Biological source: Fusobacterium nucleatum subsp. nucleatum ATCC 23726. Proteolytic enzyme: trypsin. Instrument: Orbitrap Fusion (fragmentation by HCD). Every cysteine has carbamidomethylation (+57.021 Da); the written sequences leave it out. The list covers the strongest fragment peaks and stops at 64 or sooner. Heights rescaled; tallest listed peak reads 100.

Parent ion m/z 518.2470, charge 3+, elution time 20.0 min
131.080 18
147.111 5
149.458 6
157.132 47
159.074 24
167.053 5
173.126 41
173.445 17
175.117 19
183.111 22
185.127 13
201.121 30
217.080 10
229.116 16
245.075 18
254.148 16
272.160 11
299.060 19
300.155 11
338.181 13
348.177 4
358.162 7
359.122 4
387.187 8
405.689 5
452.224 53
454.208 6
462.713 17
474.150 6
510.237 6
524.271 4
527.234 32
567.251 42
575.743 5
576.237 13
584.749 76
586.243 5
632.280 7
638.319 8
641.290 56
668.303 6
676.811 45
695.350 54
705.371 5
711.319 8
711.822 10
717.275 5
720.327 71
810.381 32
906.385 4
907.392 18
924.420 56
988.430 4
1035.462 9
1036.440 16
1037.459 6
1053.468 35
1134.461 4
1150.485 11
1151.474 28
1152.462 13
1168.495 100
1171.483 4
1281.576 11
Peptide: ISAIDENDKDNYR, near certain, 99%
PTMs: none; Chemical formula: C64H101N19O26; Theoretical neutral mass: 1551.7165 Da; Precursor mass error: +1.7 ppm; Bonds covered: 12 of 12; Protein: ATPase AAA-type core domain-containing protein (HMPREF0397_1131, D5RD46); Taxon: Fusobacterium nucleatum; Observed mass: 1551.719 Da
Ion assignments: 175.117: y1; 338.181: y2; 452.224: y3; 567.251: y4; 695.350: y5; 348.177: y5^2+; 810.381: y6; 405.689: y6^2+; 924.420: y7; 462.713: y7^2+; 1053.468: y8; 527.234: y8^2+; 1168.495: y9; 584.749: y9^2+; 1281.576: y10; 641.290: y10^2+; 676.811: y11^2+; 720.327: y12^2+; 201.121: b2; 272.160: b3; 907.392: y7-17; 454.208: y7-17^2+; 1035.462: y8-18; 1036.440: y8-17; 1150.485: y9-18; 1151.474: y9-17; 575.743: y9-18^2+; 576.237: y9-17^2+; 632.280: y10-18^2+; 668.303: y11-17^2+; 711.319: y12-18^2+; 711.822: y12-17^2+; 183.111: b2-18; 254.148: b3-18; 173.126: a2; 185.127: AI internal; 300.155: AID internal; 358.162: IDE internal; 359.122: DEN internal; 387.187: SAID internal; 474.150: DEND internal